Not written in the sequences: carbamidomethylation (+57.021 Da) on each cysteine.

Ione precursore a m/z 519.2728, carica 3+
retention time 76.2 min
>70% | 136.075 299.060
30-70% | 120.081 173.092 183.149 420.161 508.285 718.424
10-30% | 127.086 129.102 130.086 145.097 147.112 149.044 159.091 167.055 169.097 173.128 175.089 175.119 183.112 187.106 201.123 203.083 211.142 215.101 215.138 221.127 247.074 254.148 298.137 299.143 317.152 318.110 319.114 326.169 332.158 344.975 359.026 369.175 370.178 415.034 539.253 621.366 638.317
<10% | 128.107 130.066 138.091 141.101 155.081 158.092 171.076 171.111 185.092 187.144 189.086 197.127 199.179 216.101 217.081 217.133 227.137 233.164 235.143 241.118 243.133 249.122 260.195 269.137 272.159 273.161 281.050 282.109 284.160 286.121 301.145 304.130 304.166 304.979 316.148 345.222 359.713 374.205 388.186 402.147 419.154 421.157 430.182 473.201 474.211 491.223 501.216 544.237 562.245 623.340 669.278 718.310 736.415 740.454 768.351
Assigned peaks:
- 175.119: y1
- 345.222: y3
- 508.285: y4
- 621.366: y5
- 718.424: y6
- 359.713: y6 2+
- 562.245: b5
- 158.092: y1-NH3
- 473.201: b4-H2O
- 544.237: b5-H2O
- 136.075: imm Y
Call: ETYPAYLPLYVAR (fairly high)
Elemental formula: C75H110N16O20
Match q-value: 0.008
Taxon: Mus musculus
Observed mass: 1554.797 Da

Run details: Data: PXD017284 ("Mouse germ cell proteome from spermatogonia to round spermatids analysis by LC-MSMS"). Source species: Mus musculus. Experimental condition: material: male germ cells; fraction: fraction 4. The digesting enzyme was trypsin. Recorded with HCD fragmentation (instrument: Q Exactive HF).